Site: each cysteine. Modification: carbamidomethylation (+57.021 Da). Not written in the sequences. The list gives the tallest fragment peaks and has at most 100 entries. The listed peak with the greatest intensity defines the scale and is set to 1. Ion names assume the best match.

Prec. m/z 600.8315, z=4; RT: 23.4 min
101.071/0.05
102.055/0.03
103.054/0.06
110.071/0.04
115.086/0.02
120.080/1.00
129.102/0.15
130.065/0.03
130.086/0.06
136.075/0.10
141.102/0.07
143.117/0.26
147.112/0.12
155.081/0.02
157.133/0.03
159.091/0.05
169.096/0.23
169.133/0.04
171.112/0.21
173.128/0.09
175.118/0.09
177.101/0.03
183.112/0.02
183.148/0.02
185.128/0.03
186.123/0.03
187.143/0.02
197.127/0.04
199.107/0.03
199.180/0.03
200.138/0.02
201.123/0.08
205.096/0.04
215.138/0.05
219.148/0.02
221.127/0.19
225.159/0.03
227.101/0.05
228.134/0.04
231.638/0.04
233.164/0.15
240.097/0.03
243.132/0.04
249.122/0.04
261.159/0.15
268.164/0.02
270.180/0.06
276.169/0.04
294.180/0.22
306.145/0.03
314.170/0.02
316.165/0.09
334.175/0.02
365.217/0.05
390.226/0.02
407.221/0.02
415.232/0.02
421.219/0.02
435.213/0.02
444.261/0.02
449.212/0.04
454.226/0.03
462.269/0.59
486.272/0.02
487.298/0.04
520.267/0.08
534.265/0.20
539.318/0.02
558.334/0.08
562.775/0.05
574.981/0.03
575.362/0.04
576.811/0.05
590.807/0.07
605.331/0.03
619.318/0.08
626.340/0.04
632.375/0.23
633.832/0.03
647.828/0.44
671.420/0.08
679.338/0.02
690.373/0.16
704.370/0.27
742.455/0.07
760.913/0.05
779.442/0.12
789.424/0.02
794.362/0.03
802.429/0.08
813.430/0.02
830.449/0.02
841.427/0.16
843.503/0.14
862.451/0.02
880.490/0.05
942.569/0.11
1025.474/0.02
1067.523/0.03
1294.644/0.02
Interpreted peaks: y1 +K 147.112, y2 +F 294.180, y3 +A 365.217, y3++ 183.112, y4 +P 462.269, y4++ 231.638, y6 +GI 632.375, y7 +F 779.442, y7++ 390.226, y8 +T 880.490, b2 +AV 171.112, b3 +V 270.180, b6 +YDR 704.370, b7 +H 841.427, b7++ 421.219, b9 +PE 1067.523, b9++ 534.265, b10++ +I 590.807, b11++ +G 619.318, b12 +G 1294.644, b12++ 647.828, b14++ +LL 760.913, y1-H2O 129.102, y1-NH3 130.086, y2-H2O 276.169, y4-H2O 444.261, b4-H2O 415.232, b15-H2O++ 802.429, a2 143.117, a7 813.430, internal PA-CO 141.102, internal PA 169.096, internal FG-CO 177.101, internal LT-CO 187.143, internal LT-H2O 197.127, internal PE-CO 199.107, internal FG 205.096, internal LT 215.138, internal TF-CO 221.127, internal PE 227.101, internal IGG 228.134, internal EI 243.132, internal TF 249.122, internal GIP 268.164, internal TFG 306.145, internal PAF 316.165, internal PEIGG 454.226, imm E 102.055, imm H 110.071, imm F 120.080, imm Y 136.075
Peptide call: AVVYDRHPEIGGLLTFGIPAFK
Chance of being right: 0.99
Elemental formula: C114H174N28O29
Monoisotopic mass: 2399.3002 Da
Precursor mass error: -1.4 ppm
Matched intensity: 72%
Measured neutral mass: 2399.297 Da

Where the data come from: The digesting enzyme was trypsin. Fragmentation: HCD; instrument: Q Exactive HF.